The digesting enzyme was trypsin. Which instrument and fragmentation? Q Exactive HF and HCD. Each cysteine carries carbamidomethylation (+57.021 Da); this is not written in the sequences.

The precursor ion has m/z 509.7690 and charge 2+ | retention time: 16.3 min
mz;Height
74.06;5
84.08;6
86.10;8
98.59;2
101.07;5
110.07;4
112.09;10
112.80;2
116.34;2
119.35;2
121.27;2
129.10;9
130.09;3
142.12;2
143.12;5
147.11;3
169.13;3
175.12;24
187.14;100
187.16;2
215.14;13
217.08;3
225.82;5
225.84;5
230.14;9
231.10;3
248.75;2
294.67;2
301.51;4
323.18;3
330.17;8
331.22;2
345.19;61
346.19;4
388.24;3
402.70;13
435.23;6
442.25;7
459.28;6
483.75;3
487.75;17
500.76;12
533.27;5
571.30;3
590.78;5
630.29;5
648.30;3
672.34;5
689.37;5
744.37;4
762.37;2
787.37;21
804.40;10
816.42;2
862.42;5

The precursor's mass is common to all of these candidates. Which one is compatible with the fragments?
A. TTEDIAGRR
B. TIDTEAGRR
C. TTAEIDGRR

The peptide is TIDTEAGRR (B). Ion matches (b and y): 6 for A, 12 for B and 4 for C.

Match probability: 0.99
Fragment matches: 74.06 a1 | 86.10 immonium L/I | 112.09 immonium R-NH3 | 175.12 y1 | 187.14 a2 | 215.14 b2 | 217.08 internal-DT | 230.14 y4 2+ | 231.10 internal-TE | 294.67 y5 2+ | 330.17 b3 | 331.22 y2 | 345.19 y6 2+ | 388.24 y3 | 402.70 y7 2+ | 442.25 y4-NH3 | 459.28 y4 | 500.76 prec-H2O 2+ | 571.30 y5-NH3 | 672.34 y6-NH3 | 689.37 y6 | 787.37 y7-NH3 | 804.40 y7